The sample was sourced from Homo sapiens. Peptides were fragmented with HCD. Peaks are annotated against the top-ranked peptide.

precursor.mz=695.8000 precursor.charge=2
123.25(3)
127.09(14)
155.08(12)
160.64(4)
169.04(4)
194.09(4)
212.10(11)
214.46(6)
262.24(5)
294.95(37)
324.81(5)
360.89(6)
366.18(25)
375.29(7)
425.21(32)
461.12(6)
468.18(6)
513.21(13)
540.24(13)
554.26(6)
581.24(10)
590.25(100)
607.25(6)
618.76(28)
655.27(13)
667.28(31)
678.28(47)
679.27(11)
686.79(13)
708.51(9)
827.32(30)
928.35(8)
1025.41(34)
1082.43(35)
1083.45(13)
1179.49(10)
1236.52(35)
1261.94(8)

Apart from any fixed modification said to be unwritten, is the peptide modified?
None to report.

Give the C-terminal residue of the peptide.
Arginine, written R.

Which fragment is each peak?
425.21: y3, 540.24: y4, 655.27: y5, 827.32: y7, 928.35: y8, 1025.41: y9, 513.21: y9^2, 1082.43: y10, 1179.49: y11, 590.25: y11^2, 1236.52: y12, 618.76: y12^2, 667.28: y13^2, 155.08: b2, 212.10: b3, 366.18: b5, 581.24: y11-18^2, 194.09: b3-18, 127.09: a2, 686.79: p-18^2

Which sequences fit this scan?
GPGPGPTGDDDYSR (confidence 90%)

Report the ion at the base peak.
You are looking at y11^2 at m/z 590.25, which corresponds to the last 11 residues (PGPTGDDDYSR), charge 2+.

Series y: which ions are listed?
y3, y4, y5, y7, y8, y9, y10, y11, y12 and y13.